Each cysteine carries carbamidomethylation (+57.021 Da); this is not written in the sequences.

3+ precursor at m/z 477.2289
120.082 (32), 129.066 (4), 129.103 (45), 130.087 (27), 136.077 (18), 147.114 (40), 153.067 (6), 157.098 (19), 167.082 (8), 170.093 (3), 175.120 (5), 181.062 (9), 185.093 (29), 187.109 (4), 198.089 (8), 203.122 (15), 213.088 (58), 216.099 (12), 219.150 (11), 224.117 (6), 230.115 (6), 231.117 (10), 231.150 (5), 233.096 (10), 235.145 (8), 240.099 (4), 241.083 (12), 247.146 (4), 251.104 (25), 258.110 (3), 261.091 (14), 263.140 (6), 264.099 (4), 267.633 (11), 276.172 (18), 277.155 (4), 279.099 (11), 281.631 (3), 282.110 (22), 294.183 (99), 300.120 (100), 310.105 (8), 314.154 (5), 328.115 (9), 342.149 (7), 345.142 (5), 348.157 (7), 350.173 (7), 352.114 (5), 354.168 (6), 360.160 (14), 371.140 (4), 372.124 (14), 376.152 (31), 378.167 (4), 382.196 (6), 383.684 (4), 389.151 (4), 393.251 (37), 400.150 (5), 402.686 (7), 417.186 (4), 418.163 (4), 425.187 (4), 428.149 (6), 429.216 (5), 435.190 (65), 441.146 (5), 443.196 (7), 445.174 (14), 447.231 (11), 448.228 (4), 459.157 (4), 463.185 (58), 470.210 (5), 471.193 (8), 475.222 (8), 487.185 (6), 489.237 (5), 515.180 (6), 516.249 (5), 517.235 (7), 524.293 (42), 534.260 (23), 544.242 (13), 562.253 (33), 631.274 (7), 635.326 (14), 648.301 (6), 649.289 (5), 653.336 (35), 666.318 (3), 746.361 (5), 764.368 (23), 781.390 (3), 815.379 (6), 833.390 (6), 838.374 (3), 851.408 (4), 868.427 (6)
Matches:
* SPDYVSQEMVFK, probability 0.99
Precursor error: +3.7 ppm
Matched intensity: 81%
Backbone bonds with an ion: 10 of 11
Protein match: Kinesin-like protein KIF16B (KIF16B, Q96L93)
Residues: 69-80
Measured neutral mass: 1428.665 Da
Residues the ladder does not order: S1-P2
Peak identities:
imm(F): 120.082
y1-H2O: 129.103
y1-NH3: 130.087
imm(Y): 136.077
y1: 147.114
a2: 157.098
b2-H2O: 167.082
b2: 185.093
internal VS: 187.109
internal SQ-H2O: 198.089
internal MV-CO: 203.122
internal PD: 213.088
internal SQ: 216.099
internal VF-CO: 219.150
internal QE-CO: 230.115
internal MV: 231.117
internal EM-CO: 233.096
internal YV-CO: 235.145
internal QE-H2O: 240.099
internal VF: 247.146
internal DY-CO: 251.104
internal QE: 258.110
internal EM: 261.091
internal YV: 263.140
y2-H2O: 276.172
y2-NH3: 277.155
internal DY: 279.099
b3-H2O: 282.110
y2: 294.183
b3: 300.120
internal EMV-H2O: 342.149
internal SQE: 345.142
internal YVS: 350.173
internal EMV: 360.160
internal QEM-H2O: 371.140
internal PDY: 376.152
internal DYV: 378.167
y6-H2O²⁺: 382.196
internal QEM: 389.151
y3: 393.251
a4: 435.190
b4-H2O: 445.174
b4: 463.185
internal PDYV: 475.222
y4: 524.293
a5: 534.260
b5-H2O: 544.242
b5: 562.253
b6-H2O: 631.274
y5-H2O: 635.326
b6: 649.289
y5: 653.336
y6-NH3: 764.368
y6: 781.390
y7-NH3: 851.408
y7: 868.427

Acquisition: The sample was sourced from Homo sapiens. Protease used: trypsin. Fragmentation type: HCD.